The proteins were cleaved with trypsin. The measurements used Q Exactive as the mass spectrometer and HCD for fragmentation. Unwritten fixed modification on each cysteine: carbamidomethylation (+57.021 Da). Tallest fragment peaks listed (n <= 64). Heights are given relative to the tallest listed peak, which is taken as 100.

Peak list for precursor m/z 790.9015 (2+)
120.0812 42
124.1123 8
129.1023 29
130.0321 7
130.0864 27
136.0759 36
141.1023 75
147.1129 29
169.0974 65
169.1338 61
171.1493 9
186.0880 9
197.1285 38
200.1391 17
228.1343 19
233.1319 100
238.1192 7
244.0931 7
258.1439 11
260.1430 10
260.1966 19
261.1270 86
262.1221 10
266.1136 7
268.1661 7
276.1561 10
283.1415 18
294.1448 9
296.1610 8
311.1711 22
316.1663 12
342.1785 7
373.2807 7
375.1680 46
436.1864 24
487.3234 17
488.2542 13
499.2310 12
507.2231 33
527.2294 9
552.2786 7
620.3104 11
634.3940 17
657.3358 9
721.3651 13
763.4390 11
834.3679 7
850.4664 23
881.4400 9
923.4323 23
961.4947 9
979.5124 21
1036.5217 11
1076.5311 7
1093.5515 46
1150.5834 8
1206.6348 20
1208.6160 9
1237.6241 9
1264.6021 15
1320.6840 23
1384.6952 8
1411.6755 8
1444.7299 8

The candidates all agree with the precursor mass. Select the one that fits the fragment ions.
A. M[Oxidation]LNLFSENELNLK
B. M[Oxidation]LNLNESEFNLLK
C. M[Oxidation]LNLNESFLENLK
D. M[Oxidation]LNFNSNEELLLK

Answer: B

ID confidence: firm, 99%
Matched peaks: 147.11 [y1+ +K]; 260.20 [y2+ +L]; 373.28 [y3+ +L]; 487.32 [y4+ +N]; 634.39 [y5+ +F]; 763.44 [y6+ +E]; 850.47 [y7+ +S]; 979.51 [y8+ +E]; 1093.55 [y9+ +N]; 1206.63 [y10+ +L]; 1320.68 [y11+ +N]; 261.13 [b2+ +M[Oxidation]L]; 375.17 [b3+ +N]; 488.25 [b4+ +L]; 129.10 [y1-H2O+]; 130.09 [y1-NH3+]; 961.49 [y8-H2O+]; 1076.53 [y9-NH3+]; 197.13 [b2-CH4SO+]; 311.17 [b3-CH4SO+]; 233.13 [a2+]; 200.14 [int. LN-CO]; 228.13 [int. LN]; 244.09 [int. NE]; 342.18 [int. NLN]; 120.08 [imm. F]